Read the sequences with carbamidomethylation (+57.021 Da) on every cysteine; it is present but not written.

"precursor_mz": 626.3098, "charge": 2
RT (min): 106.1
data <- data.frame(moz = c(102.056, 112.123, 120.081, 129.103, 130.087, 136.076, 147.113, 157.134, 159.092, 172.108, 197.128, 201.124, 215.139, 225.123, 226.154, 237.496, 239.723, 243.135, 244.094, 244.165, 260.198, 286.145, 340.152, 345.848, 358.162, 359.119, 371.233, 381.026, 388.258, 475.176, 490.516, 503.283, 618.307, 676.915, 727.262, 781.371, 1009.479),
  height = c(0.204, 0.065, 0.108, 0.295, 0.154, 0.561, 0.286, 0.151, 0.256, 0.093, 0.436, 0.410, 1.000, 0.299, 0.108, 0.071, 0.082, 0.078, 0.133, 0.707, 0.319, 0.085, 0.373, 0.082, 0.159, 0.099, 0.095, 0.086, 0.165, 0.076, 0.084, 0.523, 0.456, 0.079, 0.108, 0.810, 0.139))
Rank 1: ELDLYDN[+0.9840]QIK
How sure: 90%
Other contenders: ELDLYDNQ[+0.9840]IK (5%)
Too few site-determining ions to place the modification firmly.
Modified residues: deamidation on N7
Chemical formula: C55H86N12O21
Monoisotopic mass: 1250.6030 Da
Precursor error: +1.6 ppm
Matched intensity: 67%
Bonds covered: 8 of 9
Species: Homo sapiens
Precursor neutral mass: 1250.605 Da
Explained peaks for the leading candidate: y1 at 147.11 | y2 at 260.20 | y3 at 388.26 | y4 at 503.28 | y5 at 618.31 | y6 at 781.37 | y8 at 1009.48 | b2 at 243.14 | b3 at 358.16 | y1-H2O at 129.10 | y1-NH3 at 130.09 | y3-NH3 at 371.23 | b2-H2O at 225.12 | b3-H2O at 340.15 | a1 at 102.06 | a2 at 215.14 | int(N[+0.9840]Q) at 244.09 | int(DN[+0.9840]Q) at 359.12 | immonium Y at 136.08

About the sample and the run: Organism of origin: Homo sapiens. The sample: material: FFPE prostate tissue; extract: whole cell protein extract; method: super-SILAC spike-in, SAX fractionation, Q Exactive. Digest: trypsin. Ions fragmented via HCD.